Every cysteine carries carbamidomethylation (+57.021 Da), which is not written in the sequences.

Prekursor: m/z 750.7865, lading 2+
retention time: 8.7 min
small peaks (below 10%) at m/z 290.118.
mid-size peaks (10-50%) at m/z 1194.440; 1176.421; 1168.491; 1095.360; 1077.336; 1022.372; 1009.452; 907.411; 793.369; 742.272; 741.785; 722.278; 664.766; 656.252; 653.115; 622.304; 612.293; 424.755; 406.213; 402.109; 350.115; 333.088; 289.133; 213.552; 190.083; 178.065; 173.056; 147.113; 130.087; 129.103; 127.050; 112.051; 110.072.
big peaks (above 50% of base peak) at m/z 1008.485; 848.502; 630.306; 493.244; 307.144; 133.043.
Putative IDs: {"GDCCTNYHSVCK": "99%"}
Modified residues: only the fixed ones
Molecular formula: C58H89N19O22S3
Calculated mass: 1499.5592 Da
Bonds covered: 10 of 11
From protein: Venom phosphodiesterase CdcPDE (LOC100536156, A0AC58HZM9)
Protein's organism: Danio rerio
Precursor neutral mass: 1499.558 Da
What each peak is: y1 (147.113); y2 (307.144); y3 (406.213); y4 (493.244); y5 (630.306); y6 (793.369); y7 (907.411); y9 (1168.491); y10^2+ (664.766); y11^2+ (722.278); b2 (173.056); b3 (333.088); b9 (1095.360); b10 (1194.440); y1-H2O (129.103); y1-NH3 (130.087); y2-H2O (289.133); y2-NH3 (290.118); y5-H2O (612.293); y10-NH3^2+ (656.252); b10-H2O (1176.421); parent-H2O^2+ (741.785); parent-NH3^2+ (742.272); immonium H (110.072); immonium C(cam) (133.043)

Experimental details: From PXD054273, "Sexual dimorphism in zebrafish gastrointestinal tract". Sample origin: Danio rerio. Experimental condition: material: gastrointestinal tract. Proteins were digested with trypsin. The measurements used Q Exactive HF as the mass spectrometer and HCD for fragmentation.